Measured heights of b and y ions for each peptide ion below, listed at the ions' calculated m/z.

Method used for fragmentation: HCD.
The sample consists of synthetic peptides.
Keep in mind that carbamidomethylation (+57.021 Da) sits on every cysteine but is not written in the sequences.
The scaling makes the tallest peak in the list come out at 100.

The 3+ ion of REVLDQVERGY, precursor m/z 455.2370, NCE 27
- 182.081 | 19 (y1)
- 239.103 | 3 (y2)
- 249.655 | 2 (b4++)
- 286.151 | 7 (b2)
- 307.169 | 5 (b5++)
- 312.161 | 6 (y5++)
- 385.219 | 66 (b3)
- 395.204 | 13 (y3)
- 498.303 | 50 (b4)
- 524.246 | 100 (y4)
- 563.304 | 3 (b9++)
- 591.815 | 3 (b10++)
- 613.330 | 58 (b5)
- 623.315 | 61 (y5)
- 741.389 | 52 (b6)
- 751.373 | 12 (y6)
- 866.400 | 6 (y7)

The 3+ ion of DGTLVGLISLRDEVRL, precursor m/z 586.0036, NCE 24
- 132.102 | 2 (y1)
- 173.056 | 3 (b2)
- 274.103 | 36 (b3)
- 387.187 | 29 (b4)
- 387.271 | 2 (y3)
- 486.256 | 26 (b5)
- 494.283 | 6 (y8++)
- 516.314 | 11 (y4)
- 543.277 | 3 (b6)
- 550.825 | 7 (y9++)
- 607.367 | 6 (y10++)
- 635.878 | 100 (y11++)
- 656.361 | 5 (b7)
- 685.412 | 70 (y12++)
- 741.954 | 25 (y13++)
- 769.445 | 2 (b8)
- 792.478 | 3 (y14++)

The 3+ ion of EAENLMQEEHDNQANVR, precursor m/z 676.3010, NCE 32
- 175.119 | 22 (y1)
- 201.087 | 24 (b2)
- 274.187 | 5 (y2)
- 330.130 | 6 (b3)
- 388.230 | 10 (y3)
- 444.173 | 2 (b4)
- 459.267 | 14 (y4)
- 477.231 | 24 (y8++)
- 541.752 | 12 (y9++)
- 557.257 | 4 (b5)
- 587.326 | 11 (y5)
- 606.274 | 19 (y10++)
- 670.303 | 29 (y11++)
- 701.369 | 30 (y6)
- 735.823 | 100 (y12++)
- 792.365 | 30 (y13++)
- 816.396 | 41 (y7)
- 849.387 | 22 (y14++)
- 913.908 | 14 (y15++)
- 949.427 | 14 (y16++)
- 953.455 | 34 (y8)
- 1082.497 | 21 (y9)
- 1211.540 | 19 (y10)
- 1339.599 | 8 (y11)
- 1470.639 | 4 (y12)

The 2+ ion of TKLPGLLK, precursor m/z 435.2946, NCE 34
- 147.113 | 88 (y1)
- 230.150 | 37 (b2)
- 249.158 | 4 (b5++)
- 260.197 | 52 (y2)
- 264.181 | 2 (y5++)
- 343.234 | 29 (b3)
- 373.281 | 12 (y3)
- 384.771 | 7 (y7++)
- 430.302 | 12 (y4)
- 497.308 | 11 (b5)
- 527.355 | 100 (y5)
- 610.392 | 28 (b6)
- 640.439 | 70 (y6)
- 768.534 | 2 (y7)

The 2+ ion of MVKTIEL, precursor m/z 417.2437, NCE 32
- 132.102 | 100 (y1)
- 231.116 | 19 (b2)
- 261.145 | 12 (y2)
- 359.211 | 8 (b3)
- 374.229 | 6 (y3)
- 460.259 | 26 (b4)
- 573.343 | 10 (b5)
- 603.371 | 50 (y5)
- 702.440 | 23 (y6)

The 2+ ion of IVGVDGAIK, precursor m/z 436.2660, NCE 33
- 147.113 | 22 (y1)
- 213.160 | 17 (b2)
- 260.197 | 16 (y2)
- 270.181 | 6 (b3)
- 331.234 | 8 (y3)
- 388.255 | 27 (y4)
- 503.282 | 58 (y5)
- 602.351 | 7 (y6)
- 612.335 | 2 (b7)
- 659.372 | 100 (y7)
- 758.441 | 29 (y8)

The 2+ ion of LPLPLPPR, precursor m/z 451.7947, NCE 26
- 211.144 | 44 (b2)
- 290.184 | 27 (y5++)
- 324.228 | 13 (b3)
- 346.726 | 5 (y6++)
- 369.224 | 12 (y3)
- 395.253 | 10 (y7++)
- 421.281 | 2 (b4)
- 482.309 | 4 (y4)
- 579.361 | 100 (y5)
- 692.445 | 20 (y6)
- 789.498 | 6 (y7)

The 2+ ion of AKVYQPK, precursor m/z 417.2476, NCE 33
- 147.113 | 15 (y1)
- 200.139 | 19 (b2)
- 244.166 | 100 (y2)
- 299.208 | 8 (b3)
- 372.224 | 6 (y3)
- 381.729 | 12 (y6++)
- 535.287 | 27 (y4)
- 634.356 | 55 (y5)
- 762.451 | 3 (y6)

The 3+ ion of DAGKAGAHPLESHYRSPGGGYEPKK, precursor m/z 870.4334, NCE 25
- 372.261 | 50 (y3)
- 951.479 | 50 (y17++)
- 1020.008 | 25 (y18++)
- 1084.038 | 25 (y20++)
- 1119.520 | 100 (b22++)

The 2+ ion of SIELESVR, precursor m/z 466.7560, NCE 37
- 175.119 | 30 (y1)
- 201.123 | 31 (b2)
- 274.187 | 6 (y2)
- 330.166 | 8 (b3)
- 361.219 | 31 (y3)
- 490.262 | 30 (y4)
- 603.346 | 46 (y5)
- 732.389 | 100 (y6)

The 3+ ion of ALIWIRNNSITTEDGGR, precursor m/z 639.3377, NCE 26
- 175.119 | 1 (y1)
- 185.128 | 29 (b2)
- 289.162 | 11 (y3)
- 298.213 | 14 (b3)
- 317.643 | 4 (y6++)
- 368.167 | 7 (y7++)
- 404.189 | 9 (y4)
- 484.292 | 5 (b4)
- 491.285 | 2 (b8++)
- 533.231 | 13 (y5)
- 534.801 | 14 (b9++)
- 634.279 | 26 (y6)
- 641.867 | 2 (b11++)
- 660.319 | 12 (y12++)
- 716.861 | 33 (y13++)
- 735.327 | 78 (y7)
- 809.900 | 100 (y14++)
- 848.411 | 11 (y8)
- 866.442 | 60 (y15++)
- 935.443 | 4 (y9)
- 981.563 | 2 (b8)
- 1068.595 | 13 (b9)
- 1181.679 | 5 (b10)

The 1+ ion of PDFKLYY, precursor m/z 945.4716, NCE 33
- 213.087 | 75 (b2)
- 345.145 | 6 (y2)
- 360.155 | 73 (b3)
- 488.250 | 74 (b4)
- 586.324 | 12 (y4)
- 601.334 | 100 (b5)
- 733.392 | 9 (y5)
- 764.398 | 42 (b6)